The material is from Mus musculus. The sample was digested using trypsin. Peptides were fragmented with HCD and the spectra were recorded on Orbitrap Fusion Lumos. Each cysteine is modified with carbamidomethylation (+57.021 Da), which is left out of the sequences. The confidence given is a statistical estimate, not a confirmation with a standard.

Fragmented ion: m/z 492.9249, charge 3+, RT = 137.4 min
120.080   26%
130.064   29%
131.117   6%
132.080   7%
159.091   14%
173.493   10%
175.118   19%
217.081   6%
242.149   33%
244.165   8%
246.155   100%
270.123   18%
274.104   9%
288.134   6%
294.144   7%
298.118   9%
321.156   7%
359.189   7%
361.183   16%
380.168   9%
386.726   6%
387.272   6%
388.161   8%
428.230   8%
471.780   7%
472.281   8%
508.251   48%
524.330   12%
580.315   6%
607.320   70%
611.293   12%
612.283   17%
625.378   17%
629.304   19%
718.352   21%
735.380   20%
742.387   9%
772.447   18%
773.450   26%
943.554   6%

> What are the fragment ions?
120.08 -> F immonium, 159.09 -> W immonium, 175.12 -> y1, 242.15 -> b2, 246.16 -> y2, 359.19 -> y6-H2O 2+, 361.18 -> y3, 388.16 -> int(WSN), 428.23 -> b3, 508.25 -> y4, 607.32 -> y5, 611.29 -> b5-H2O, 612.28 -> b5-NH3, 629.30 -> b5, 718.35 -> y6-NH3, 735.38 -> y6, 742.39 -> b6

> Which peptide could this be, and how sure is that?
IQWSNLQVFDAR
Confidence in the match: confident, 99%
Looks chimeric with: EWTDGLFTHVLR, charge 3, m/z 491.92; its peaks: 387.27 -> y3, 524.33 -> y4, 625.38 -> y5, 772.45 -> y6